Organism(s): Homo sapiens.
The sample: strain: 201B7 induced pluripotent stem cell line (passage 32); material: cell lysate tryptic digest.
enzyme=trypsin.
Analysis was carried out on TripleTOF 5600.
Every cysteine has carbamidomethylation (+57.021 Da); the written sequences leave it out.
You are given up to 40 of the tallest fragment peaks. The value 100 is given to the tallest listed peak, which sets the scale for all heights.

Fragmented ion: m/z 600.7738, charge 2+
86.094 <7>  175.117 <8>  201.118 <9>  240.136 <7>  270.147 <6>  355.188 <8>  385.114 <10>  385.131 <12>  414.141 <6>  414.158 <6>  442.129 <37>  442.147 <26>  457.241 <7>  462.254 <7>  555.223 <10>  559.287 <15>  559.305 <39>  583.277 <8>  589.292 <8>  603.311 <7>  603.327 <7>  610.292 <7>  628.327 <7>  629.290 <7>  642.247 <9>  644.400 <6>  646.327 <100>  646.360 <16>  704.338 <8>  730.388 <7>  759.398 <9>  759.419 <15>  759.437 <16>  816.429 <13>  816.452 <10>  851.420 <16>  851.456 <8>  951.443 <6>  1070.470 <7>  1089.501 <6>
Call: SCHGNLVEER
Posterior probability: 90%
Close rivals: none in contention
Modifications: only the fixed ones; Calculated mass: 1199.5353 Da; Mass error: -1.9 ppm; Species: Homo sapiens
Ions assigned: 442.147 b(4); 816.429 y(7); 385.131 b(3); 759.398 y(6); 175.117 y(1); 86.094 immonium L/I; 628.327 y(5)-NH3; 414.158 a(4)